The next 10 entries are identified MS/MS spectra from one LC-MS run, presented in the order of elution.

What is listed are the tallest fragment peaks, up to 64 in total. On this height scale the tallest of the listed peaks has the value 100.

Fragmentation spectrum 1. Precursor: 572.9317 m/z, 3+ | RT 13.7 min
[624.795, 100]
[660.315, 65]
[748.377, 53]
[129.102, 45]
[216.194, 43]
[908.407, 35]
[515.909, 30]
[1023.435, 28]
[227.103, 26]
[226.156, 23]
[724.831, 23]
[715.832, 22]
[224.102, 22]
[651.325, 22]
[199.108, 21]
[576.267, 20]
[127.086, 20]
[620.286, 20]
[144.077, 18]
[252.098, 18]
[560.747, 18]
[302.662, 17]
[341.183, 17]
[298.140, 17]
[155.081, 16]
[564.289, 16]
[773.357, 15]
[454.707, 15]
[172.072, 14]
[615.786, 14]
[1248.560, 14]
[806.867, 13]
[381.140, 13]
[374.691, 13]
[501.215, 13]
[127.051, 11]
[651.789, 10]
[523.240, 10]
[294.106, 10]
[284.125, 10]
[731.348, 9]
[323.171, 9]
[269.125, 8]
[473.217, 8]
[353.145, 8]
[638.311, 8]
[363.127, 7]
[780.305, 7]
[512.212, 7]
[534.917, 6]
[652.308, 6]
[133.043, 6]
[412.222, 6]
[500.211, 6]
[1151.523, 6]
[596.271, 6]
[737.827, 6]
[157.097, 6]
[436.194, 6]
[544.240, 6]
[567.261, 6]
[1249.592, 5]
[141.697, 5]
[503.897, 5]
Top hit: NGPEAPKDC[Carbamidomethyl]PSTC[Carbamidomethyl]RK (confidence 99%)
Precursor error: +0.8 ppm; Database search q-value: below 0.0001; Protein match: UDP-N-acetylglucosamine diphosphorylase (EmuJ_000774100, A0A068Y6L6); Order taken from the database: T12-K15
Labelled peaks: 624.795 y10^2, 660.315 y11^2, 748.377 y6, 129.102 y1-18, 908.407 y7, 515.909 y13^3, 1023.435 y8, 227.103 int PE, 226.156 int PK, 724.831 y12^2, 715.832 y12-18^2, 651.325 y5, 199.108 int PE-28, 576.267 y9^2, 127.086 int GP-28, 144.077 a2, 252.098 b3-17, 341.183 int PKD, 298.140 int PEA, 155.081 int GP, 564.289 y4, 773.357 y13^2, 454.707 y7^2, 172.072 b2, 615.786 y10-18^2, 1248.560 y10, 381.140 b4-17, 374.691 y6^2, 501.215 int PKDC[Carbamidomethyl], 651.789 y11-17^2, 284.125 int GPE, 731.348 y6-17, 269.125 b3, 638.311 int PEAPKD, 512.212 y8^2, 534.917 y14^3, 133.043 imm. C(cam), 1151.523 y9, 567.261 parent-17^3

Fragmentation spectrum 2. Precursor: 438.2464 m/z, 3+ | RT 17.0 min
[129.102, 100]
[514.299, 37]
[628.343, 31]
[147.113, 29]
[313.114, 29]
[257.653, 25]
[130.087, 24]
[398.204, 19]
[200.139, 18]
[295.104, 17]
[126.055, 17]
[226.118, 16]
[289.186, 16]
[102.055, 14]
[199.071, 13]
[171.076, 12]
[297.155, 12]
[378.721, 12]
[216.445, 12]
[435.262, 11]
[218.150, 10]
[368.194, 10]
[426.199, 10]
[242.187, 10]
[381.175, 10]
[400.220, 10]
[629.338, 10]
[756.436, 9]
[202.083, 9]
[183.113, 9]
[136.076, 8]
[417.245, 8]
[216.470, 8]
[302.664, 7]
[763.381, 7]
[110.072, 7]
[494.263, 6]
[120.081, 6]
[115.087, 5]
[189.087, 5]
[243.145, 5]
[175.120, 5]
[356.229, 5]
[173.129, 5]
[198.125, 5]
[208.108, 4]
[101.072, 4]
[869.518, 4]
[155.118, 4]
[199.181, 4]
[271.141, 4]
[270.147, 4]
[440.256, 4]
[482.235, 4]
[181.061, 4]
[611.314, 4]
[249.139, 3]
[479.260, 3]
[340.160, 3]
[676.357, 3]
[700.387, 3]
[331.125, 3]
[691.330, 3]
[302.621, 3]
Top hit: ESNILKNPQAAK (confidence 99%)
Precursor error: +2.1 ppm; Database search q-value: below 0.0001; Protein match: Sh3 containing grb2 protein 3 (EmuJ_000903800, A0A068YDL5); Order taken from the database: E1-N3
Labelled peaks: 129.102 y1-18, 514.299 y5, 628.343 y6, 147.113 y1, 313.114 b3-18, 257.653 y5^2, 130.087 y1-17, 200.139 y2-18, 226.118 int PQ, 289.186 y3, 102.055 a1, 199.071 b2-18, 297.155 int PQA, 378.721 y7^2, 435.262 y8^2, 218.150 y2, 368.194 int PQAA, 426.199 b4-18, 242.187 int LK, 400.220 b7^2, 756.436 y7, 202.083 int SN, 417.245 y4, 189.087 a2, 243.145 int KN, 356.229 int LKN, 198.125 int PQ-28, 101.072 imm. Q, 869.518 y8, 271.141 int QAA, 611.314 y6-17, 249.139 y5-17^2, 340.160 int NPQ, 331.125 b3

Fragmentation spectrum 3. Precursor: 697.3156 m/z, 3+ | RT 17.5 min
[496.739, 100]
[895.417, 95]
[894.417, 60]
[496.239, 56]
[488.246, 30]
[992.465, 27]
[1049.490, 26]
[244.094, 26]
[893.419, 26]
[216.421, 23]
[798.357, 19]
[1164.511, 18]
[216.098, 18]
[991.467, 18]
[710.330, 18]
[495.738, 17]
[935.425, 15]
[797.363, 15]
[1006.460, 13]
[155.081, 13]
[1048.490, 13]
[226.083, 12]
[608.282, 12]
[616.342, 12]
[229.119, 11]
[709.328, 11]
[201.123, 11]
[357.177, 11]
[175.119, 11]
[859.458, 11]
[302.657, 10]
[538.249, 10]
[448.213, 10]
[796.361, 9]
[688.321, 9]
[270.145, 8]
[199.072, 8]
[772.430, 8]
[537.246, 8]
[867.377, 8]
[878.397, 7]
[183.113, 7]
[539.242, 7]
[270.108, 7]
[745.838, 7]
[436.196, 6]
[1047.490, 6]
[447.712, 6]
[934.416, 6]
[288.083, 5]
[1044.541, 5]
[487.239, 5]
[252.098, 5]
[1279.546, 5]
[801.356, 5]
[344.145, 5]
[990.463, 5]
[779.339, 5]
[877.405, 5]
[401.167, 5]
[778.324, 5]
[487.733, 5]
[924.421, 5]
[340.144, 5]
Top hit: NELNEDSEDNASGVKPSER (confidence 99%)
Precursor error: +2.6 ppm; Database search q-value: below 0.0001; Protein match: Dehydrogenase:reductase SDR family (EmuJ_000410100, A0A068XWW4); Order taken from the database: N1-E2, N4-E5, S7-D9, N10-A11, G13-V14, P16-E18
Labelled peaks: 488.246 y4, 244.094 b2, 216.098 a2, 226.083 b2-18, 616.342 y5, 357.177 b3, 175.119 y1, 859.458 y8, 688.321 y13^2, 772.430 y7, 867.377 y16^2, 745.838 y14^2, 1044.541 y10, 801.356 y15-18^2, 340.144 b3-17
Apparently also in the isolation window: LDDGPPSTATC[Carbamidomethyl]TR/2 at m/z 695.82, with 229.119 b2, 344.145 b3, 401.167 b4, 436.196 y3, 537.246 y4, 608.282 y5, 709.328 y6, 796.361 y7, 893.419 y8, 990.463 y9, 1047.490 y10

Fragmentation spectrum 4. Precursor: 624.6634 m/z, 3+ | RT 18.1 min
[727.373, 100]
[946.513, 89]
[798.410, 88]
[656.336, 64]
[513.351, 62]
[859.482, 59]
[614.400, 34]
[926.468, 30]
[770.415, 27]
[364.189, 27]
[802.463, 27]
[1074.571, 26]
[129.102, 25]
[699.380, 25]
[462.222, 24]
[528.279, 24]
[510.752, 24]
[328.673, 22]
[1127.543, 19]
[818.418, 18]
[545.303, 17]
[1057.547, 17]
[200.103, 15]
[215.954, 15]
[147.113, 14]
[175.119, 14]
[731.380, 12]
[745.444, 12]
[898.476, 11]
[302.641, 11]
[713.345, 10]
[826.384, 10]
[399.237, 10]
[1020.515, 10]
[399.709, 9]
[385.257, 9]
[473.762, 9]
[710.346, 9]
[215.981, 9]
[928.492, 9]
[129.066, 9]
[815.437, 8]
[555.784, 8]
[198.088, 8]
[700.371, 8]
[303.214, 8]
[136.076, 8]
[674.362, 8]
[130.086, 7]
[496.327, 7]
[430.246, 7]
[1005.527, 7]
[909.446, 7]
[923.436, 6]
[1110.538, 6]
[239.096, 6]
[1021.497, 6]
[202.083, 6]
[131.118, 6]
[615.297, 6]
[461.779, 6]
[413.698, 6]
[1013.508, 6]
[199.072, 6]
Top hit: RLEEQAAQSGGMTPIRK (confidence 99%)
Precursor error: +0.0 ppm; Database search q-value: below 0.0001; Protein match: Secretory carrier-associated membrane protein (EmuJ_001016100, A0A068YJU6); Order taken from the database: R1-E3, P14-I15
Labelled peaks: 727.373 b6, 946.513 y9, 798.410 b7, 656.336 b5, 513.351 y4, 859.482 y8, 614.400 y5, 926.468 b8, 770.415 a7, 364.189 b6^2, 802.463 y7, 1074.571 y10, 129.102 y1-18, 699.380 a6, 528.279 b4, 328.673 b5^2, 1127.543 b11, 1057.547 y10-17, 200.103 int QA, 147.113 y1, 745.444 y6, 898.476 a8, 399.237 b3, 399.709 b7^2, 473.762 y9^2, 710.346 b6-17, 303.214 y2, 130.086 y1-17, 496.327 y4-17, 430.246 y8^2, 909.446 b8-17, 202.083 int SGG, 1013.508 b9

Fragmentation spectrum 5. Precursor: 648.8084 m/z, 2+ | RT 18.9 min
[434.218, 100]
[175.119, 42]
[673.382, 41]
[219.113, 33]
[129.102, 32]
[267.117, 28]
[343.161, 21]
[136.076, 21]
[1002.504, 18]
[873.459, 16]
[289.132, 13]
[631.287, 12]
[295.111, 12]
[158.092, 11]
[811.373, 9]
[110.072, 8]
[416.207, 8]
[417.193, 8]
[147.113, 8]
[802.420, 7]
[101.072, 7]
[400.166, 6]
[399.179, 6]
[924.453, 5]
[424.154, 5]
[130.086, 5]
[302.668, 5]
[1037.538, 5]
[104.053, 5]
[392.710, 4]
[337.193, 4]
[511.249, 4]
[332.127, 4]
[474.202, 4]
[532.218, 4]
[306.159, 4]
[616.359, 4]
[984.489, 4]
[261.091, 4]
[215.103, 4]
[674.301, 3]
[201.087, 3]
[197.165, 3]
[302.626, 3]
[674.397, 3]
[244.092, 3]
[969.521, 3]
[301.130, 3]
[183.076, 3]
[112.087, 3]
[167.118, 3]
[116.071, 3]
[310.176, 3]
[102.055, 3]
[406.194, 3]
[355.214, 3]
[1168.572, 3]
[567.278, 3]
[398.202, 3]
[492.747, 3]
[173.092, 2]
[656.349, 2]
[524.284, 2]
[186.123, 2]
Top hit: YMEAEPLC[Carbamidomethyl]KR (confidence 99%)
Precursor error: +1.6 ppm; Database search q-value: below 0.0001; Protein match: Kinesin light chain (EmuJ_000211900, A0A087W1F0); Order taken from the database: P6-K9
Labelled peaks: 175.119 y1, 673.382 y5, 267.117 a2, 136.076 imm. Y, 1002.504 y8, 873.459 y7, 295.111 b2, 158.092 y1-17, 802.420 y6, 424.154 b3, 104.053 imm. M, 392.710 y6-18^2, 337.193 y5^2, 332.127 int MEA, 984.489 y8-18, 112.087 imm. R-17, 102.055 imm. E, 567.278 y9^2, 492.747 y8-18^2, 656.349 y5-17
Apparently also in the isolation window: KMLIHYNSYK/2 at m/z 648.84, with 147.113 y1, 310.176 y2, 511.249 y4, 811.373 y6, 924.453 y7, 1037.538 y8

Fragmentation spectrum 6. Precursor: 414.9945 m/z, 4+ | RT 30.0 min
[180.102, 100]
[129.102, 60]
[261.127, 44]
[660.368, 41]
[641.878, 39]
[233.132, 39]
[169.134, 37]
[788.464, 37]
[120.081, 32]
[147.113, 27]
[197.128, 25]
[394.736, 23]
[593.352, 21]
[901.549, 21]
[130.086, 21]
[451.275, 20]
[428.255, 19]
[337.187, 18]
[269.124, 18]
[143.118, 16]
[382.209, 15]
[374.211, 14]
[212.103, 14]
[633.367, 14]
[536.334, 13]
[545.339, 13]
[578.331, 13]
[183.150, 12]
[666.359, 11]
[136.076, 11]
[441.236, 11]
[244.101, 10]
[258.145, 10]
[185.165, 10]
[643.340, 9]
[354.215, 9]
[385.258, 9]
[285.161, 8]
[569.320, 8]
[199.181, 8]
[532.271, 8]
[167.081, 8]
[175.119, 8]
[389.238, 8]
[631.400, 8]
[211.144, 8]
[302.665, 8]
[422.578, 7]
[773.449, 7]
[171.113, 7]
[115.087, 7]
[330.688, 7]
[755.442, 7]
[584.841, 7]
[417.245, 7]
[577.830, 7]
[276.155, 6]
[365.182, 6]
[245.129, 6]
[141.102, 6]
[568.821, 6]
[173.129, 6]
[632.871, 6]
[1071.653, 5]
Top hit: LM[Oxidation]IPNGLIKDRIEK as its M+1 isotope (confidence 90%)
Order taken from the database: L1-M2, G6-L7
Labelled peaks: 129.102 y1-18, 261.127 b2, 660.368 y5, 641.878 y11^2, 233.132 a2, 788.464 y6, 147.113 y1, 197.128 b2-64, 394.736 y6^2, 593.352 y10^2, 901.549 y7, 130.086 y1-17, 451.275 y7^2, 428.255 y11^3, 269.124 int PNG, 143.118 int GL-28, 382.209 int IPNG, 374.211 b3, 212.103 int PN, 633.367 y11-17^2, 536.334 y9^2, 545.339 y4, 578.331 b6-64, 183.150 int IP-28, 258.145 y2-18, 643.340 y5-17, 389.238 y3, 211.144 int IP, 171.113 int GL, 330.688 y5^2, 584.841 y10-17^2, 276.155 y2, 632.871 y11-18^2, 1071.653 y9

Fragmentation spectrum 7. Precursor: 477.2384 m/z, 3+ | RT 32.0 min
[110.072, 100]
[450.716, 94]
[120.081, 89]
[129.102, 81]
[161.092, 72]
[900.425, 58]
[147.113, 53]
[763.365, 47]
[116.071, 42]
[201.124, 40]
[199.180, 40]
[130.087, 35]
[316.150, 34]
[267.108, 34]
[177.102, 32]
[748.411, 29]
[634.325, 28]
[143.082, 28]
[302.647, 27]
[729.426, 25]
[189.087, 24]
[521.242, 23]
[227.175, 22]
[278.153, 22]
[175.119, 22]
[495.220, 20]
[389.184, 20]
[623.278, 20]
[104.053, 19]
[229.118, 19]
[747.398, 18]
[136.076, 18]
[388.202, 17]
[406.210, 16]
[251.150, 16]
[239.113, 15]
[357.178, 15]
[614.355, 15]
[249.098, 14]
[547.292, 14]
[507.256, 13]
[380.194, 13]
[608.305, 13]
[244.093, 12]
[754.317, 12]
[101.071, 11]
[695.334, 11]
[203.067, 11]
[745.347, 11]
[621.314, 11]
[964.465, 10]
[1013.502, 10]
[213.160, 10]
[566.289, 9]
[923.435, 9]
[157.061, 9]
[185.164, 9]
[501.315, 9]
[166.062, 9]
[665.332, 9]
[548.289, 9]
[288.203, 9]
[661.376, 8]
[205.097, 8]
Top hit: TSDLIHEIDQMK (confidence 99%)
Precursor error: +1.0 ppm; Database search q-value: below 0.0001; Order taken from the database: T1-S2, D3-L4
Labelled peaks: 110.072 imm. H, 450.716 y7^2, 129.102 y1-18, 161.092 a2, 900.425 y7, 147.113 y1, 763.365 y6, 201.124 int DL-28, 199.180 int LI-28, 130.087 y1-17, 316.150 int SDL, 267.108 int HE, 634.325 y5, 189.087 b2, 521.242 y4, 227.175 int LI, 278.153 y2, 495.220 int HEID, 389.184 y3-17, 104.053 imm. M, 229.118 int DL, 388.202 y3-18, 406.210 y3, 251.150 int IH, 239.113 int HE-28, 357.178 int IDQ, 249.098 int HE-18, 507.256 y8^2, 380.194 int IHE, 244.093 int DQ, 101.071 imm. Q, 203.067 int SD, 621.314 y10^2, 1013.502 y8

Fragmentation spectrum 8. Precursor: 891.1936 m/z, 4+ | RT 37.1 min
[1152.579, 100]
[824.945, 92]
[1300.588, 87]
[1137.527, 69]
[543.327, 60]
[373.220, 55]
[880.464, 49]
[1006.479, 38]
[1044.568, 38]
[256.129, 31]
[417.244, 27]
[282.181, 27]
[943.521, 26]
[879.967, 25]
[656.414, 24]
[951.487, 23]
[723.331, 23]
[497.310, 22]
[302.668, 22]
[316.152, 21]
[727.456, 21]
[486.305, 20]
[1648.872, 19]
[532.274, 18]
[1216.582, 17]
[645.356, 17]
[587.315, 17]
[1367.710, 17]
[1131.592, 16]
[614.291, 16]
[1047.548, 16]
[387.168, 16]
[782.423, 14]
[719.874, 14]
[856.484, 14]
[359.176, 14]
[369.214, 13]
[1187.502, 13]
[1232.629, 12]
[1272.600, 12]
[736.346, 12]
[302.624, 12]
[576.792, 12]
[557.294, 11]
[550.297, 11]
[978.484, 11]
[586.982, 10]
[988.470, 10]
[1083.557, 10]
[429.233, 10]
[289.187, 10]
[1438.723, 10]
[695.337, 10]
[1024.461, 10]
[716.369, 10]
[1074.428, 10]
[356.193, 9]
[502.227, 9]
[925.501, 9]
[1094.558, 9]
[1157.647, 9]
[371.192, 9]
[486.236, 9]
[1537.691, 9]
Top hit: IIEDDHPSVMYPASMVQPLASKPSWHLDGAAAK (confidence 90%)
Precursor error: +0.6 ppm; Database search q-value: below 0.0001; Protein match: 6-phosphogluconolactonase (EmuJ_000445200, A0A068Y4K6); Order taken from the database: I1-H6, P7-V9, P12-A13, S14-Q17, P18-L19, S21-K22, P23-W25, G29-A30, A31-K33
Labelled peaks: 1152.579 y11, 824.945 y16^2, 1300.588 b11, 1137.527 b10, 880.464 y17-17^2, 1006.479 b9, 256.129 int PAS, 417.244 y5, 282.181 int PLA, 879.967 y17-18^2, 723.331 b6, 497.310 int PLASK, 1648.872 y16, 532.274 y6, 645.356 y7, 1367.710 y13, 1131.592 y22^2, 1047.548 y20^2, 387.168 int PASM, 782.423 y8, 719.874 y14^2, 359.176 int MVQ, 369.214 int PLAS, 1272.600 a11, 736.346 int PSWHLD, 576.792 y11^2, 550.297 y16^3, 978.484 a9, 988.470 b9-18, 289.187 y3, 1438.723 y14, 695.337 a6, 486.236 int PASMV, 1537.691 b14-18

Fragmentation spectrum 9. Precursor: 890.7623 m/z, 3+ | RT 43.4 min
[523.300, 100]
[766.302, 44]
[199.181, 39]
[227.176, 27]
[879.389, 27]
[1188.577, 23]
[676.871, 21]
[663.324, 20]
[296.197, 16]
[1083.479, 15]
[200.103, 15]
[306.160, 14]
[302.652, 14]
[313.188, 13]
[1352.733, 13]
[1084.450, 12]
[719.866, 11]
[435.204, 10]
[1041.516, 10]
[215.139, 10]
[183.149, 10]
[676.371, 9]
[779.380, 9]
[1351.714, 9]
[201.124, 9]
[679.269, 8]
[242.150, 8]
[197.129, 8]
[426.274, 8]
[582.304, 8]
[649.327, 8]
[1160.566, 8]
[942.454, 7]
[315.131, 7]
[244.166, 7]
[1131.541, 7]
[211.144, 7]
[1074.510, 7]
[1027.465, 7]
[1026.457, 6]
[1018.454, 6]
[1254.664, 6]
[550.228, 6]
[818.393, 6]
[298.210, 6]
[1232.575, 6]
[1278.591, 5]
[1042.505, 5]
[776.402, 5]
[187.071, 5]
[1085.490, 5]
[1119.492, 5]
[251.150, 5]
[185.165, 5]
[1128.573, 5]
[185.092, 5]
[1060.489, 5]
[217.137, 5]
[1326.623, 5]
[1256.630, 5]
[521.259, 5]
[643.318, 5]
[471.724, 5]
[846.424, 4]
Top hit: ARHGLEDYVFHLLTGYC[Carbamidomethyl]DPPPGR (confidence 90%)
Precursor error: -5.9 ppm; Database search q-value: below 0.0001; Protein match: Ubiquinol cytochrome c reductase cytochrome c1 (EmuJ_000190600, A0A087W082); Order taken from the database: A1-D7, G15-D18, P19-R23
Labelled peaks: 523.300 y5, 1188.577 b10, 663.324 b11^2, 719.866 b12^2, 1041.516 b9, 779.380 b7, 942.454 b8, 1074.510 b18^2, 1018.454 y9, 1232.575 y11, 776.402 b13^2, 1119.492 y10, 521.259 b9^2, 471.724 b8^2, 846.424 b15-18^2

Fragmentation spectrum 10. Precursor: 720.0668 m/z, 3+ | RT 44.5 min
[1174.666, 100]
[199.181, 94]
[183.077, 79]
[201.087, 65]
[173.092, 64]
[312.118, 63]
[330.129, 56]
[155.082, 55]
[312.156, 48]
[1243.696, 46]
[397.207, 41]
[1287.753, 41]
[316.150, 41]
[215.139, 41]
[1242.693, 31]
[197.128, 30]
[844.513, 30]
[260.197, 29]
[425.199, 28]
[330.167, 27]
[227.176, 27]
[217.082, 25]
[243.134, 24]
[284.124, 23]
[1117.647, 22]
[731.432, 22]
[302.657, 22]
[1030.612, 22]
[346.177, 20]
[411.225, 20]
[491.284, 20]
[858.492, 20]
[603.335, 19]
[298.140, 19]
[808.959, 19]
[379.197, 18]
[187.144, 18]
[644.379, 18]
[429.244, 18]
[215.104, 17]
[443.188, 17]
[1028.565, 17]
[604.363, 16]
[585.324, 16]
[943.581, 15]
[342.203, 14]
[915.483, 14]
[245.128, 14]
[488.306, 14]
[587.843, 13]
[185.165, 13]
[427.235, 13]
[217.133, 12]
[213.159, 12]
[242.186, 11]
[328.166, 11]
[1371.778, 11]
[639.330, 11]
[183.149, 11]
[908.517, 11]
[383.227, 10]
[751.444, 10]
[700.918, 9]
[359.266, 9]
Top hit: EAEIVDTLLGSSVLKDEVLK (confidence 99%)
Precursor error: +0.3 ppm; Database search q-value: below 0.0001; Protein match: Small ribosomal subunit protein uS5 (EmuJ_000726300, A0A068YBX4); Order taken from the database: E1-A2, L19-K20
Labelled peaks: 1174.666 y11, 183.077 b2-18, 201.087 b2, 173.092 a2, 312.118 b3-18, 330.129 b3, 312.156 int DTL-18, 1287.753 y12, 316.150 int VDT, 215.139 int TL, 197.128 int TL-18, 844.513 y7, 260.197 y2, 425.199 b4-18, 330.167 int DTL, 217.082 int DT, 243.134 int EI, 1117.647 y10, 731.432 y6, 1030.612 y9, 858.492 y16^2, 603.335 y5, 298.140 int VDT-18, 808.959 y15^2, 187.144 int TL-28, 644.379 y12^2, 215.104 int VD, 585.324 y5-18, 943.581 y8, 488.306 y4, 587.843 y11^2, 185.165 int IV-28, 213.159 int IV, 242.186 y2-18, 751.444 y14^2, 700.918 y13^2, 359.266 y3
Apparently also in the isolation window: IIDPFTVKPIDAELIASSVK/3 at m/z 719.41, with 227.176 b2, 342.203 b3, 491.284 y5, 604.363 y6, 1242.693 y12

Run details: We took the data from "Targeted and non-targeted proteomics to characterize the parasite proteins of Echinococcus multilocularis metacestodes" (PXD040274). Sample species: Echinococcus multilocularis. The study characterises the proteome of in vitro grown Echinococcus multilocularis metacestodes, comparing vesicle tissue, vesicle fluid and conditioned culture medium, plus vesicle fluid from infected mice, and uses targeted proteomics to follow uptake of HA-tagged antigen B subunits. Recorded for this sample: material: metacestode vesicle tissue; method: nanoLC C18, Q Exactive, data-dependent label-free. Protein digestion was performed with trypsin. How were the ions fragmented? By HCD.